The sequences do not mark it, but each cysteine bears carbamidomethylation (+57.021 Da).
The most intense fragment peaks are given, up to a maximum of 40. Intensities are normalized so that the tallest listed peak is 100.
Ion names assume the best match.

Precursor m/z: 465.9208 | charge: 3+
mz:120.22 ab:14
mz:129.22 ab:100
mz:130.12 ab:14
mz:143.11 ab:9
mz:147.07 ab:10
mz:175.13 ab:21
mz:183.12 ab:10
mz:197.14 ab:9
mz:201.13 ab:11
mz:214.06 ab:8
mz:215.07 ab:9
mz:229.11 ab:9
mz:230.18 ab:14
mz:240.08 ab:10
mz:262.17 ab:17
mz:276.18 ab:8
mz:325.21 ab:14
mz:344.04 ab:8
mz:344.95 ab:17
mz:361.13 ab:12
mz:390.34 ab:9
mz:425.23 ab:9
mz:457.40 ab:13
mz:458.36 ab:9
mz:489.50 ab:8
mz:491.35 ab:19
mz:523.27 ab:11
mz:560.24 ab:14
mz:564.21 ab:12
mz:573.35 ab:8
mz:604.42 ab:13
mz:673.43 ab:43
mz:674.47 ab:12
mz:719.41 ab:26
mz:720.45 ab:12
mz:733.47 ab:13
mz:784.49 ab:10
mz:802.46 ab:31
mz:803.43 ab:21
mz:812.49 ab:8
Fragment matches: 129.22 -> y1-H2O | 147.07 -> y1 | 262.17 -> y2 | 276.18 -> b2 | 390.34 -> y3 | 491.35 -> y4 | 564.21 -> b6 | 604.42 -> y5 | 719.41 -> y6 | 720.45 -> y6 13C
Match: FKGSSGIDLTKDK, probability 0.99
Mods: none | Chemical formula: C61H102N16O21 | Monoisotopic mass: 1394.7405 Da | Explained intensity: 36% | Source protein: Chaperone protein DnaK (dnaK, A0QQC8) | Residues: 216-228 | Neutral mass: 1394.741 Da

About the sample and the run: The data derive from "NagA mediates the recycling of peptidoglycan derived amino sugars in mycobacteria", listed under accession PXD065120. Sample from Mycolicibacterium smegmatis. Sample conditions: material: whole cells; medium: Middlebrook 7H9; time: mid-exponential phase (OD600 0.8); genotype: wild type. Enzyme: trypsin. The measurements were made on Orbitrap Fusion. Expect fragment mass errors of up to 0.5 m/z.